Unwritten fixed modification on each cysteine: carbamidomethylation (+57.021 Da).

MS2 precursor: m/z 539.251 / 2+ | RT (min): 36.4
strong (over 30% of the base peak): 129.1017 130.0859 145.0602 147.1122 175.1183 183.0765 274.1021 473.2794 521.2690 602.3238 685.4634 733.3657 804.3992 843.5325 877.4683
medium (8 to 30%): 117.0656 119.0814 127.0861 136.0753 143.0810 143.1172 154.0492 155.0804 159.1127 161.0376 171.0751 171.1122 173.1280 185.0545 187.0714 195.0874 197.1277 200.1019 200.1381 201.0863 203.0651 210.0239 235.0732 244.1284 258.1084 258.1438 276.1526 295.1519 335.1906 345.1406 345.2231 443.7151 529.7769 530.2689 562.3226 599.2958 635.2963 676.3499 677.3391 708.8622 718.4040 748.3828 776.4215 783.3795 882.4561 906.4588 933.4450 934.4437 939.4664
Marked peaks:
ion	m/z
y7	804.3992
y6	733.3657
y5	602.3238
b3	274.1021
b2	145.0602
y1	175.1183
y4	473.2794
y3	345.2231
a2	117.0656
b4	345.1406
int. GEA	258.1084
y8 M+1	934.4437
y8	933.4450
ID: SGEAMEQGLR (99%)
PTMs: none
Molecular formula: C42H72N14O17S
Share of listed intensity explained: 34%
Bonds covered: 7 of 9
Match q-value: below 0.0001
Measured neutral mass: 1076.487 Da
Residues the ladder does not order: S1-G2, G8-L9

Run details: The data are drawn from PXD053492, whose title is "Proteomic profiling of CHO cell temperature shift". This sample is of Cricetulus griseus origin. Experimental condition: strain: CHO-K1 (monoclonal antibody producing); material: cells; medium: SFM-II; treatment: temperature shift to 31 °C. Proteolysis: trypsin. Recorded with HCD fragmentation (instrument: Orbitrap Eclipse).